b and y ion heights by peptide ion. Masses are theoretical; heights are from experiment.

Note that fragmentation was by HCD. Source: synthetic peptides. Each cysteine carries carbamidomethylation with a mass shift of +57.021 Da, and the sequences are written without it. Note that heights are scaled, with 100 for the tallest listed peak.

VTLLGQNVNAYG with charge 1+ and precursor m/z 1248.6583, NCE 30
201.123[10] <b2>
239.103[13] <y2>
314.207[28] <b3>
427.292[38] <b4>
612.372[46] <b6>
726.414[100] <b7>
825.483[78] <b8>
939.526[13] <b9>
1010.563[56] <b10>

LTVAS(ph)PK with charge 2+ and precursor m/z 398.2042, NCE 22
147.113[2] <y1>
215.139[45] <b2>
244.166[11] <y2>
291.138[5] <y5++>
341.662[5] <y6++>
411.164[4] <y3>
482.201[19] <y4>
581.269[100] <y5>
682.317[61] <y6>

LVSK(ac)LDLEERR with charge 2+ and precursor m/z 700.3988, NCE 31
213.160[33] <b2>
300.192[3] <b3>
331.220[50] <y2>
351.698[43] <y5++>
409.212[5] <y6++>
460.263[30] <y3>
465.754[8] <y7++>
470.297[12] <b4>
550.807[16] <y8++>
583.381[12] <b5>
589.305[5] <y4>
594.323[89] <y9++>
643.857[25] <y10++>
698.408[36] <b6>
702.389[100] <y5>
811.492[2] <b7>
817.416[17] <y6>
930.500[12] <y7>
940.535[3] <b8>
1069.578[6] <b9>
1100.606[2] <y8>
1187.638[25] <y9>
1225.679[26] <b10>

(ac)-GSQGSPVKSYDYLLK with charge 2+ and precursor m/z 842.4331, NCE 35
147.113[83] <y1>
187.071[17] <b2>
260.197[100] <y2>
315.130[49] <b3>
372.151[94] <b4>
373.281[24] <y3>
459.183[38] <b5>
515.284[5] <y8++>
536.344[46] <y4>
556.236[6] <b6>
564.819[3] <y9++>
574.765[4] <b11++>
613.345[17] <y10++>
651.371[11] <y5>
655.305[13] <b7>
656.296[4] <b12++>
656.861[5] <y11++>
685.372[6] <y12++>
749.401[2] <y13++>
792.917[3] <y14++>
814.435[13] <y6>
870.432[13] <b9>
901.467[43] <y7>
1029.562[29] <y8>
1033.495[6] <b10>
1128.630[7] <y9>
1148.522[71] <b11>
1225.683[44] <y10>
1311.585[8] <b12>
1312.715[5] <y11>
1369.736[13] <y12>
1424.669[5] <b13>

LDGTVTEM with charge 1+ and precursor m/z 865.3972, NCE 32
150.058[11] <y1>
229.118[79] <b2>
279.101[21] <y2>
286.140[53] <b3>
380.149[47] <y3>
387.187[100] <b4>
486.256[18] <b5>
587.304[13] <b6>
716.346[8] <b7>

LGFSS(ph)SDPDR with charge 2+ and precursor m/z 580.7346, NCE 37
171.113[13] <b2>
175.119[27] <y1>
318.181[4] <b3>
387.199[100] <y3>
502.226[5] <y4>
589.258[1] <y5>
843.288[4] <y7>
1047.378[2] <y9>

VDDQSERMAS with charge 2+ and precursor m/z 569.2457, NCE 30
106.050[13] <y1>
177.087[14] <y2>
215.103[68] <b2>
308.127[4] <y3>
330.130[26] <b3>
404.685[3] <y7++>
415.686[41] <b7++>
458.188[10] <b4>
462.198[3] <y8++>
464.229[21] <y4>
481.206[8] <b8++>
516.724[8] <b9++>
519.711[2] <y9++>
545.220[4] <b5>
593.271[30] <y5>
680.303[100] <y6>
808.362[38] <y7>
830.364[23] <b7>
923.389[86] <y8>
961.404[17] <b8>
1032.442[6] <b9>
1038.416[77] <y9>

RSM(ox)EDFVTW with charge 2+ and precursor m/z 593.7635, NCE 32
205.097[89] <y1>
306.145[100] <y2>
318.126[6] <b5++>
391.176[2] <b3>
391.661[1] <b6++>
491.719[10] <b8++>
520.218[4] <b4>
635.245[54] <b5>
782.314[73] <b6>
881.382[81] <b7>
982.430[38] <b8>

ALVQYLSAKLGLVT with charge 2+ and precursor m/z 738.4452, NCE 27
120.066[14] <y1>
185.128[100] <b2>
219.134[60] <y2>
284.197[64] <b3>
332.218[2] <y3>
389.239[2] <y4>
412.255[39] <b4>
487.787[3] <b9++>
502.324[7] <y5>
544.329[2] <b10++>
572.840[22] <b11++>
575.319[53] <b5>
596.850[15] <y11++>
629.382[17] <b12++>
630.419[32] <y6>
646.385[9] <y12++>
678.916[8] <b13++>
688.403[33] <b6>
701.456[37] <y7>
775.435[10] <b7>
788.488[95] <y8>
901.572[72] <y9>
974.567[9] <b9>
1064.635[71] <y10>
1087.651[10] <b10>
1144.672[25] <b11>
1192.694[31] <y11>
1257.757[42] <b12>
1291.762[7] <y12>
1356.825[3] <b13>

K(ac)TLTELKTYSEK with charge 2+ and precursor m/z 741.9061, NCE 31
147.113[64] <y1>
272.160[91] <b2>
363.187[30] <y3>
385.245[63] <b3>
526.251[16] <y4>
606.330[25] <y10++>
627.298[60] <y5>
656.853[24] <y11++>
755.393[45] <y6>
868.477[61] <y7>
997.520[27] <y8>
1098.568[100] <y9>
1211.652[100] <y10>
1312.699[26] <y11>

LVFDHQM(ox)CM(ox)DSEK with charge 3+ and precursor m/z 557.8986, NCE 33
147.113[32] <y1>
213.160[35] <b2>
276.155[10] <y2>
363.187[29] <y3>
478.214[6] <y4>
599.220[38] <y9++>
656.734[17] <y10++>
698.770[61] <b11++>
730.268[100] <y11++>
779.802[32] <y12++>
785.280[10] <y6>
932.316[14] <y7>
1060.374[10] <y8>

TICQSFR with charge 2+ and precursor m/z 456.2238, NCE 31
175.119[4] <y1>
215.139[8] <b2>
322.187[2] <y2>
349.158[8] <y5++>
375.170[1] <b3>
409.219[9] <y3>
537.278[14] <y4>
697.309[100] <y5>
810.393[3] <y6>

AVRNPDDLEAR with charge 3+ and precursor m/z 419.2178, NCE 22
171.113[15] <b2>
175.119[5] <y1>
221.132[2] <b4++>
244.645[12] <y4++>
246.156[40] <y2>
269.658[8] <b5++>
302.158[3] <y5++>
327.172[53] <b6++>
327.214[5] <b3>
375.199[100] <y3>
384.685[39] <b7++>
408.198[34] <y7++>
441.257[53] <b4>
488.283[41] <y4>
505.749[2] <b9++>
543.270[70] <y9++>
592.805[14] <y10++>
603.310[82] <y5>
653.337[8] <b6>
718.337[7] <y6>
768.363[31] <b7>
881.448[2] <b8>

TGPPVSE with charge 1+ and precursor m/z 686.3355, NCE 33
159.076[2] <b2>
235.092[4] <y2>
256.129[12] <b3>
353.182[11] <b4>
431.214[18] <y4>
452.250[16] <b5>
528.266[100] <y5>
539.282[3] <b6>
585.288[1] <y6>